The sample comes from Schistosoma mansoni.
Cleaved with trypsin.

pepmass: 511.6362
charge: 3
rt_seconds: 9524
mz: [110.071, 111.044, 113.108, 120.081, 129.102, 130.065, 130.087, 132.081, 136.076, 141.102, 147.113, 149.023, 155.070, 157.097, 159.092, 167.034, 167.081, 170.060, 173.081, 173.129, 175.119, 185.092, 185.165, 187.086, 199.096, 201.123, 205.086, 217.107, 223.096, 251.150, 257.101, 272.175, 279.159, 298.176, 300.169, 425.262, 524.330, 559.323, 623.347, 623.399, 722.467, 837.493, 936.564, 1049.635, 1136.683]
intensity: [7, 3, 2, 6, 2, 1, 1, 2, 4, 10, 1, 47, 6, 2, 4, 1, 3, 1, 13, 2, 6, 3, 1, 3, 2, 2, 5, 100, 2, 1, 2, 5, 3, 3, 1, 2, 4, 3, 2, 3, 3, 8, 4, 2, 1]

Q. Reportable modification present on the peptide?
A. None to report.

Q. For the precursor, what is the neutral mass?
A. Taking the proton mass 1.00728 off the m/z and then multiplying by 3 gives 1531.887 Da.

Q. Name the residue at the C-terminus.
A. The residue is arginine (R).

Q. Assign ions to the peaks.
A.
| m/z | ion |
|---|---|
| 110.071 | imm(H) |
| 159.092 | imm(W) |
| 175.119 | y1+ |
| 272.175 | a2+ |
| 300.169 | b2+ |
| 425.262 | y3+ |
| 524.330 | y4+ |
| 623.399 | y5+ |
| 722.467 | y6+ |
| 837.493 | y7+ |
| 936.564 | y8+ |
| 1136.683 | y10+ |

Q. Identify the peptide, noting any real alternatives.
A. LWPSLVDVVVLHR
Conf.: almost certain, 98%